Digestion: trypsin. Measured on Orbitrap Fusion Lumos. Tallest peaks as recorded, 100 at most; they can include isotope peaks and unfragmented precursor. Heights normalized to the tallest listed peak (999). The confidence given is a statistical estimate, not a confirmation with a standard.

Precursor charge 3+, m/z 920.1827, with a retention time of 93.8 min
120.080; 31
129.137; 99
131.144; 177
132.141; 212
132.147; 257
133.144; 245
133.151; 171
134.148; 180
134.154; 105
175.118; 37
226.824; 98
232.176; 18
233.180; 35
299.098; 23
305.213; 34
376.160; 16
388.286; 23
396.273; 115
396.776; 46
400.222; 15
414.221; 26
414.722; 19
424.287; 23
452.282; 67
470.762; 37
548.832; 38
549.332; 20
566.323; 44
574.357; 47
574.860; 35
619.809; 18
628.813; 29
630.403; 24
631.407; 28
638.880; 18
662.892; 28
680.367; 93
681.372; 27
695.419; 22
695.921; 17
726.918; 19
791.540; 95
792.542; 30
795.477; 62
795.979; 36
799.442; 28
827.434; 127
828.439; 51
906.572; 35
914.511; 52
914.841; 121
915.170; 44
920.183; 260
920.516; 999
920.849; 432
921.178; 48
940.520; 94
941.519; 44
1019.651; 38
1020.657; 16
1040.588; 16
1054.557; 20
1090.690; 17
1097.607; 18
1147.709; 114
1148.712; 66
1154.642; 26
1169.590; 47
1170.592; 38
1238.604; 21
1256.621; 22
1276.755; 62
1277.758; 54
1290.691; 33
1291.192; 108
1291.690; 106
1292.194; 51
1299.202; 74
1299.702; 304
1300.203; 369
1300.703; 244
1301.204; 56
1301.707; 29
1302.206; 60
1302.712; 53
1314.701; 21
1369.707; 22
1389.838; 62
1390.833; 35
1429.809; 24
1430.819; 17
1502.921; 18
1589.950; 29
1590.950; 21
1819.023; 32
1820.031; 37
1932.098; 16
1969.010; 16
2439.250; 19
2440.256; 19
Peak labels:
  175.118 y1 +R
  791.540 y4 +ALK(tmtpro)
  396.273 y4++
  906.572 y5 +D
  1019.651 y6 +I
  1090.690 y7 +A
  1147.709 y8 +G
  574.357 y8++
  1276.755 y9 +E
  638.880 y9++
  1389.838 y10 +L
  695.419 y10++
  1502.921 y11 +L
  1589.950 y12 +S
  795.477 y12++
  1819.023 y14 +ND
  1932.098 y15 +I
  452.282 b1 +(tmtpro)-F
  566.323 b2 +N
  680.367 b3 +N
  827.434 b4 +F
  940.520 b5 +I
  1054.557 b6 +N
  1169.590 b7 +D
  1256.621 b8 +S
  1369.707 b9 +L
  1238.604 b8-H2O
  424.287 a1
  799.442 a4
  914.511 parent-NH3+++
  920.183 parent+++
  376.160 internal NNF
  120.080 immonium F
  305.213 whole tag
  129.137 reporter ion
  131.144 reporter ion
  132.141 reporter ion
  132.147 reporter ion
  133.144 reporter ion
  133.151 reporter ion
  134.148 reporter ion
  134.154 reporter ion
  396.776 y4++ isotope
  574.860 y8++ isotope
  681.372 b3 isotope
  695.921 y10++ isotope
  792.542 y4 isotope
  795.979 y12++ isotope
  828.439 b4 isotope
  914.841 parent-NH3+++ isotope
  915.170 parent-NH3+++ 2nd isotope
  941.519 b5 isotope
  1020.657 y6 isotope
  1148.712 y8 isotope
  1170.592 b7 isotope
  1277.758 y9 isotope
  1390.833 y10 isotope
  1590.950 y12 isotope
  1820.031 y14 isotope
Rank 1: (tmtpro)-FNNFINDSLLEGAIDALK(tmtpro)R
How sure: firm, 99%
Also possible: -
Modified residues: a TMTpro tag on the N-terminus and a TMTpro tag on K18
Calculated mass: 2757.5311 Da
Mass error: -1.7 ppm
Explained intensity: 52%
Bond coverage: 16 of 18
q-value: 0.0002
Neutral mass: 2757.526 Da